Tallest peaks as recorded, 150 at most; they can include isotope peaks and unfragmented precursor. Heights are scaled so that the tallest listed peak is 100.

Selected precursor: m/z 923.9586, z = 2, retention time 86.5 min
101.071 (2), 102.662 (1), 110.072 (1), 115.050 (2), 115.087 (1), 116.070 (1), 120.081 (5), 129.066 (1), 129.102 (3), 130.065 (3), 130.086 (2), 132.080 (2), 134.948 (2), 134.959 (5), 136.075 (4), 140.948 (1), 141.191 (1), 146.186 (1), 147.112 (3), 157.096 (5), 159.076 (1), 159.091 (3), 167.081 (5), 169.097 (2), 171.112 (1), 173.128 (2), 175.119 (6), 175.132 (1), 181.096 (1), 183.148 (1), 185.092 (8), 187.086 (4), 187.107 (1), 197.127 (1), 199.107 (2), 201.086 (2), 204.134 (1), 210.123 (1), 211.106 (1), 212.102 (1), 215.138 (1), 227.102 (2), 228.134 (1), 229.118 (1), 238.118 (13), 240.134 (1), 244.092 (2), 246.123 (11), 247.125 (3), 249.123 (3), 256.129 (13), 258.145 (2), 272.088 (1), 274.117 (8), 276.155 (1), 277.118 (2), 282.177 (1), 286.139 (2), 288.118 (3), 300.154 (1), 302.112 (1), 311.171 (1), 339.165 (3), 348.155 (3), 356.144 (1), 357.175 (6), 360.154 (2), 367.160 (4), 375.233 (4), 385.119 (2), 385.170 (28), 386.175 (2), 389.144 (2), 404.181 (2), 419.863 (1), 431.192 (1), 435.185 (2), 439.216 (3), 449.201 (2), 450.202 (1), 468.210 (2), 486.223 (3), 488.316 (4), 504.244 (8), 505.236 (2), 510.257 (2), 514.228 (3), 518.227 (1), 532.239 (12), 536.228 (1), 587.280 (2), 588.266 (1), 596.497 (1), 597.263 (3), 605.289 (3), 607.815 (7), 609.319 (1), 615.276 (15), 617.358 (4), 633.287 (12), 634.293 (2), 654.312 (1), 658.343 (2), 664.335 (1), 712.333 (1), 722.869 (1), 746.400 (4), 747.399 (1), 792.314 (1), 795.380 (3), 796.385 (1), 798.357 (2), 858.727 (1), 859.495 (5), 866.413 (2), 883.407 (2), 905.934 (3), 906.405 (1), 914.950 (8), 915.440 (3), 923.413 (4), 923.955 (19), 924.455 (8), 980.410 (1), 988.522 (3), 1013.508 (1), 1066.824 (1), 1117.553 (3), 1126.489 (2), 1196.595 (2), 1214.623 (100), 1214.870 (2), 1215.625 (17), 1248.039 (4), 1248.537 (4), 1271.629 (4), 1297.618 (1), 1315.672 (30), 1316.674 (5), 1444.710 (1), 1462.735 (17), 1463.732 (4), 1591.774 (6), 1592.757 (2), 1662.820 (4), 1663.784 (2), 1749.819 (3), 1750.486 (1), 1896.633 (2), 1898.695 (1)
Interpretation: PSAEFTPEEIEELTVR
ID confidence: confident
Mods: none
Molecular formula: C81H127N19O30
Mass error: +1.6 ppm
Share of listed intensity explained: 70%
Cleavages seen: 12 of 15
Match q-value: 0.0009
Measured neutral mass: 1845.903 Da
Peak annotations: immonium F (120.081); a2 (157.096); internal-SA (159.076); b2-H2O (167.081); internal-TP-CO (171.112); y1 (175.119); internal-TP-H2O (181.096); b2 (185.092); internal-LT-H2O (197.127); internal-TP (199.107); internal-AE (201.086); internal-LT (215.138); internal-PE (227.102); a3 (228.134); b3-H2O (238.118); internal-FT (249.123); b3 (256.129); internal-EF (277.118); internal-SAE (288.118); internal-AEF (348.155); internal-PEE (356.144); a4 (357.175); b4-H2O (367.160); y3 (375.233); b4 (385.170); b4+i (386.175); internal-SAEF (435.185); internal-AEFT (449.201); y4 (488.316); a5 (504.244); b5-H2O (514.228); b5 (532.239); a6 (605.289); y10^2 (607.815); b6-H2O (615.276); y5 (617.358); b6 (633.287); b6+i (634.293); y11^2 (658.343); b7-H2O (712.333); y12-H2O^2 (722.869); y6 (746.400); y6+i (747.399); y7 (859.495); y15-H2O^2 (866.413); precursor-H2O^2 (914.950); precursor^2 (923.955); precursor^2+i (924.455); y8 (988.522); y10 (1214.623); y10+i (1215.625); y11 (1315.672); y11+i (1316.674); y12 (1462.735); y12+i (1463.732); y13 (1591.774); y14 (1662.820)

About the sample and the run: The analysed material came from Marchantia polymorpha. Experimental condition: run type: fraction series; material: thallus with rhizoids; pooled conditions: Tak-1, Tak-2, Mpfer-1, Mpmri-1; extract: strong cation exchange fractionation; fraction: SCX fraction 6. The digest was prepared with trypsin. MS instrument: Q Exactive Plus | fragmentation: HCD.